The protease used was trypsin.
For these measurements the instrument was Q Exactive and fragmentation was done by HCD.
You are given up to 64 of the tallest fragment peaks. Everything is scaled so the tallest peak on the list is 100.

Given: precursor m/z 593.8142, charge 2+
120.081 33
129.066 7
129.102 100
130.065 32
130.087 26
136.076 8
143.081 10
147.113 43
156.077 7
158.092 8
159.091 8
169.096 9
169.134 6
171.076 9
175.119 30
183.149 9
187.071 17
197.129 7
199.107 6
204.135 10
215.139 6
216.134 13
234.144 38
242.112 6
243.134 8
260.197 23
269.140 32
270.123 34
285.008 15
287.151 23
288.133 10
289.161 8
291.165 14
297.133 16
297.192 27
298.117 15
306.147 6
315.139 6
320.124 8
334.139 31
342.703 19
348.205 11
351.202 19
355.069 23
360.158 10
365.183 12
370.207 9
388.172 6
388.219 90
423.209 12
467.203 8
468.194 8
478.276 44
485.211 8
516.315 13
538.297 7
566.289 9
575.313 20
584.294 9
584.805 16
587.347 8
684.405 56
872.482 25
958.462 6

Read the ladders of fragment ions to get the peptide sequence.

For the precursor at m/z 593.8142 in charge state 2+, the neutral mass is 1185.614 Da.

y ladder, read from the C-terminal end, beginning with water plus a proton (19.018):
y1 147.113: +128.095 = K
y2 234.144: +87.031 = S
y3 291.165: +57.021 = G
y4 388.219: +97.054 = P
y5 516.315: +128.096 = K
y6 587.347: +71.032 = A
y7 684.405: +97.058 = P
y9 872.482: +188.077 = tentatively G + M, or S + T, order unknown
Interval from the last y ion to the full peptide (MH+): 314.14 = tentatively Q + W, order unknown

So far the sequence reads [314.14 Da][188.077 Da]PAKPGSK, with masses in place of the unread parts.

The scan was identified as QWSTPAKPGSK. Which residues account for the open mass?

314.14 = QW (calculated 314.138)
188.077 = ST (calculated 188.080)
The peptide's calculated mass is 1185.614 Da.

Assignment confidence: confident
Ion assignments:
y1 147.113
y2 234.144
y3 291.165
y4 388.219
y5 516.315
y6 587.347
y7 684.405
y7(2+) 342.703
y9 872.482
b2 315.139
y1-H2O 129.102
y1-NH3 130.087
y2-H2O 216.134
y4-H2O 370.207
b2-H2O 297.133
b2-NH3 298.117
b4-H2O 485.211
a2 287.151
parent-H2O(2+) 584.805
int(PGS) 242.112
int(PAK) 297.192
int(PAKPGS) 538.297
immonium W 159.091